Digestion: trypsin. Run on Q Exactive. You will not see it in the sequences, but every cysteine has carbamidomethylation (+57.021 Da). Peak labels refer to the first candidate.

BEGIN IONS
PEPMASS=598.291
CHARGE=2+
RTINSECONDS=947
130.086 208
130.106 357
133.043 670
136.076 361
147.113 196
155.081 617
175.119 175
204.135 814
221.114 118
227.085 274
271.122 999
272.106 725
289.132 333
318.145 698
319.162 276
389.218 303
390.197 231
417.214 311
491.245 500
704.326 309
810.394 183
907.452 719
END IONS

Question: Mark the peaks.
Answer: 147.113 is y1; 204.135 is y2; 319.162 is y3; 390.197 is y4; 491.245 is y5; 810.394 is y8; 907.452 is y9; 289.132 is b2; 130.086 is y1-NH3; 271.122 is b2-H2O; 272.106 is b2-NH3; 133.043 is a1; 155.081 is int PG; 318.145 is int PGY; 417.214 is int PGYV; 136.076 is immonium Y

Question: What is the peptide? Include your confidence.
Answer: CKPGYVTADGK, confident

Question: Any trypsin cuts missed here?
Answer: The peptide contains none.